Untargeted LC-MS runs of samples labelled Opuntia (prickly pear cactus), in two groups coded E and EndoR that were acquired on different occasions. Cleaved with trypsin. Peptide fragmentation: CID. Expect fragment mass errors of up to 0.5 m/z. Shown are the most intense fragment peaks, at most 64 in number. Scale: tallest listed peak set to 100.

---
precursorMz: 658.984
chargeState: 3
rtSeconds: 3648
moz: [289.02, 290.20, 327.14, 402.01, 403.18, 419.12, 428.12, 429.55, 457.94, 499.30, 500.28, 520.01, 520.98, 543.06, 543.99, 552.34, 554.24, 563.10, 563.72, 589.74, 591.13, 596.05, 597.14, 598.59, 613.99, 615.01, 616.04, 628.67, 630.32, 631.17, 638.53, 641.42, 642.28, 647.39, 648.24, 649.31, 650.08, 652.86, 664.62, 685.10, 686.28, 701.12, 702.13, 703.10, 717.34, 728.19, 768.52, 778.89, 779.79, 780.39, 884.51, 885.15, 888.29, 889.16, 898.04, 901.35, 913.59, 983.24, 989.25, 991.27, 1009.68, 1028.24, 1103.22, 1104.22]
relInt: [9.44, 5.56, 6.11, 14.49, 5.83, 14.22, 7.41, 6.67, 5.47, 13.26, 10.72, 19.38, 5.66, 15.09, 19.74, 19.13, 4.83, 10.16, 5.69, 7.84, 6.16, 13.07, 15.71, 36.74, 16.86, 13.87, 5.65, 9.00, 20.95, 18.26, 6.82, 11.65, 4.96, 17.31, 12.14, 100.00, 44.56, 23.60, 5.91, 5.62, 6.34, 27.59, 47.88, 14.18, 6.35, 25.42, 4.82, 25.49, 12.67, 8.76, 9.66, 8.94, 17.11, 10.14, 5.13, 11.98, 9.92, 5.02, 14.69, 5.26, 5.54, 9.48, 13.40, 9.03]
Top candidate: HEYLPEDLQAMQTPFR (prob. 99%)
Formula: C88H131N23O27S
Calculated mass: 1973.9305 Da
Share of listed intensity explained: 24%
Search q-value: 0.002
Order taken from the database: H1-L4, P5-L8, M11-Q12, P14-R16
What each peak is: 598.59 b10++; 778.89 b13++; 728.19 b12++; 652.86 precursor-H2O+++; 520.01 y4; 543.06 b4; 402.01 a3 or y3-NH3; 419.12 y3; 499.30 b8++; 563.10 b9++; 589.74 b10-H2O++; 520.98 y4 isotope; 554.24 b9-H2O++